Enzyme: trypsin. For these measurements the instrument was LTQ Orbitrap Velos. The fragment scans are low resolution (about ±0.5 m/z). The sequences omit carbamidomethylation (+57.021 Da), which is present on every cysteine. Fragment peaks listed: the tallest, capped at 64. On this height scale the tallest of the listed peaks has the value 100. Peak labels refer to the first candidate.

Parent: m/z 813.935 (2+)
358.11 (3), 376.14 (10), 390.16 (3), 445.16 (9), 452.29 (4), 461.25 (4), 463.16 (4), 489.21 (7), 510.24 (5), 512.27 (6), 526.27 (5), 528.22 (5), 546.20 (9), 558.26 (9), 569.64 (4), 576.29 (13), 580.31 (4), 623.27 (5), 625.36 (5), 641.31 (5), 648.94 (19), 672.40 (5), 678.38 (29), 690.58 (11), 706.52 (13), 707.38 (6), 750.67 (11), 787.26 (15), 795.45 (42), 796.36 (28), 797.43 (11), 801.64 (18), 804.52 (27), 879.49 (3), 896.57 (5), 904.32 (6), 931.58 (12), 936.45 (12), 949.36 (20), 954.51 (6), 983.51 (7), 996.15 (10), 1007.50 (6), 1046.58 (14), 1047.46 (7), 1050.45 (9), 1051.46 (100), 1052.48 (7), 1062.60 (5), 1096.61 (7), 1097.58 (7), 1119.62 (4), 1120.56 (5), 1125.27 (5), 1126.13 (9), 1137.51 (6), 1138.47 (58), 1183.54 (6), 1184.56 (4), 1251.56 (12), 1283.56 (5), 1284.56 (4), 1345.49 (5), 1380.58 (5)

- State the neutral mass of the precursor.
  1625.855 Da, from (m/z − 1.00728) × 2.

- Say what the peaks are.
  678.38 y(5) | 954.51 y(7) +FE | 1051.46 y(8) +P | 526.27 y(8)²⁺ | 1138.47 y(9) +S | 1251.56 y(10) +I | 1380.58 y(11) +E | 376.14 b(3) +VFE | 489.21 b(4) +I | 576.29 b(5) +S | 949.36 b(8) +PFE | 1046.58 b(9) +P | 1345.49 b(11) +WI | 936.45 y(7)-H2O | 1120.56 y(9)-H2O | 358.11 b(3)-H2O | 558.26 b(5)-H2O | 931.58 b(8)-H2O | 461.25 a(4) | 1047.46 b(9) 13C | 1052.48 y(8) 13C

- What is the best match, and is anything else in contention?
  * VFEISPFEPWITR(+6) (very strong, 99%)

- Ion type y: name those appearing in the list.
  y5, y7, y8, y9, y10 and y11.

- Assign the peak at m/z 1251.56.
  That peak, m/z 1251.56, is y(10): the last 10 residues (ISPFEPWITR), charge 1+.

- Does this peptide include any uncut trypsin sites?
  It has none.